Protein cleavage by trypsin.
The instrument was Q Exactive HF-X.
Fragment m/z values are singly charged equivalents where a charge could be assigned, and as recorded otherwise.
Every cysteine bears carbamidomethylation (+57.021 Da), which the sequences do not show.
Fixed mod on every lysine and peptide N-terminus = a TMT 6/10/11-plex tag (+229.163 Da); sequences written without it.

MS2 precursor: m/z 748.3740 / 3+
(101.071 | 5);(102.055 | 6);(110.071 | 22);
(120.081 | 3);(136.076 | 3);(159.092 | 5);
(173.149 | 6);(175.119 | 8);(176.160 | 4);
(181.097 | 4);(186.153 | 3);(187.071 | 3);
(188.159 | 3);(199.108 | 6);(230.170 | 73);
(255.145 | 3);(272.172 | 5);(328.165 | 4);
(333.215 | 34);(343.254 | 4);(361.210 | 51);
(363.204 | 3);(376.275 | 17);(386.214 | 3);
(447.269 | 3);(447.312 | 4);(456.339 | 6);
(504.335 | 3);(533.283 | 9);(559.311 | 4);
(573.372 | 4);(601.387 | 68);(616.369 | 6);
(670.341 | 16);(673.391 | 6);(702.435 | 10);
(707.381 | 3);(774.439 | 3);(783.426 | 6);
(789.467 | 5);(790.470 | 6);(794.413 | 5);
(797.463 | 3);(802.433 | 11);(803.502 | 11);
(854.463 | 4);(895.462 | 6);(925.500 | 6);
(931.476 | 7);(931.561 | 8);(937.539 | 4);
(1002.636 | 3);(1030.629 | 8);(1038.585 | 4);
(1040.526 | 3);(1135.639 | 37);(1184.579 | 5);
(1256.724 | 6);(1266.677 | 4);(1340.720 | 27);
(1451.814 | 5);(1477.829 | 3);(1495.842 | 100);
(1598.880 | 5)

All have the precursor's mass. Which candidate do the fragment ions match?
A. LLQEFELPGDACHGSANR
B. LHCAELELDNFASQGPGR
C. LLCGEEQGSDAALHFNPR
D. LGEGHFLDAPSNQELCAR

The answer is LLCGEEQGSDAALHFNPR, option C. Per candidate, the matched b and y ions number 4 for A, 3 for B, 16 for C and 3 for D.

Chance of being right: 0.99
Peak identities:
m/z 175.119: y1
m/z 272.172: y2
m/z 386.214: y3
m/z 533.283: y4
m/z 670.341: y5
m/z 783.426: y6
m/z 854.463: y7
m/z 925.500: y8
m/z 1040.526: y9
m/z 1184.579: y11
m/z 343.254: b1
m/z 456.339: b2
m/z 616.369: b3
m/z 673.391: b4
m/z 802.433: b5
m/z 931.476: b6
m/z 255.145: y2-17
m/z 774.439: a5
m/z 101.071: immonium Q
m/z 102.055: immonium E
m/z 110.071: immonium H
m/z 120.081: immonium F
m/z 230.170: tag ion